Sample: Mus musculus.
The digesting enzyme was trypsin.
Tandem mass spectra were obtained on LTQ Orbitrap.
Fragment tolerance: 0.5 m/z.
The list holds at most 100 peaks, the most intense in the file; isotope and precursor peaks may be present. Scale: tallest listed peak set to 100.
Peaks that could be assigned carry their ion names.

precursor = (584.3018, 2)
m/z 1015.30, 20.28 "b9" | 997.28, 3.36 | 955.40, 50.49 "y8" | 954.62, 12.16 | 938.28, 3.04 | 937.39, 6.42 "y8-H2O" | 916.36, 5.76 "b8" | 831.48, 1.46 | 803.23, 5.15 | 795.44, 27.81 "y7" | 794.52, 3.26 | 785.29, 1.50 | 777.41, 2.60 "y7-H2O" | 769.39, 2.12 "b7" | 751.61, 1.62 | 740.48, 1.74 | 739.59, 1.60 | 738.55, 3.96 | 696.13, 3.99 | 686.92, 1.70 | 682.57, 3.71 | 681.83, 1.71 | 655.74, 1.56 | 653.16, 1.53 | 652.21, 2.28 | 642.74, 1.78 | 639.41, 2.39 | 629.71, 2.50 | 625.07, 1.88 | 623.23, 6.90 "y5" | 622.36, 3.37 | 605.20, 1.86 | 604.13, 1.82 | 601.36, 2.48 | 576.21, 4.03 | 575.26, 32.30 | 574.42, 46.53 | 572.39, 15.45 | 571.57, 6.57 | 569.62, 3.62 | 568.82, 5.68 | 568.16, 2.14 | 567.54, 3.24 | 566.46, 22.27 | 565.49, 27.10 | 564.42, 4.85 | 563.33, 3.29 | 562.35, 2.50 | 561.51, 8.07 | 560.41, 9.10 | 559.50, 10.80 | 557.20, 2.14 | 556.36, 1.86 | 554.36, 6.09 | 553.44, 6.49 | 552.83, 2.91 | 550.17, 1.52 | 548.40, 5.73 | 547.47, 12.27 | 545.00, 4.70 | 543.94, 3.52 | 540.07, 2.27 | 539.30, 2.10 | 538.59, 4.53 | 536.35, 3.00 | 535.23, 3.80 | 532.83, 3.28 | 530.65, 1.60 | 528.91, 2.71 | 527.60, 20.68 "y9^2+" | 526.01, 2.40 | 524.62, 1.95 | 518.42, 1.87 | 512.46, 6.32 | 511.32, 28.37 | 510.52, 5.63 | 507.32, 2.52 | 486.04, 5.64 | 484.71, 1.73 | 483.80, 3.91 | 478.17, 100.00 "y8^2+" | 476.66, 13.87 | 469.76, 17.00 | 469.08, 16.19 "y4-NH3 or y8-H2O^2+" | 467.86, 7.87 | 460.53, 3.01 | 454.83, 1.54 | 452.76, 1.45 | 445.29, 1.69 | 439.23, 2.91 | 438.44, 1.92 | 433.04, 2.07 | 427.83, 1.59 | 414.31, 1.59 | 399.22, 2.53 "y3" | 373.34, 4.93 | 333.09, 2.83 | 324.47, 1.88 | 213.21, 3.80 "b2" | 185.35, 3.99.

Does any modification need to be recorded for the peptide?
Yes - carbamidomethylation on C3 and a heavy SILAC label on K10.

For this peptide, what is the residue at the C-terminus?
Lysine, symbol K.

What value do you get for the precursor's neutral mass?
It is 1166.589 Da, since (m/z − 1.00728) × 2 gives that value.

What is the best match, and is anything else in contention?
LVC(cam)GDHSFVK(+6) (high, 99%)

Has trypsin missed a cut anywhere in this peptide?
None.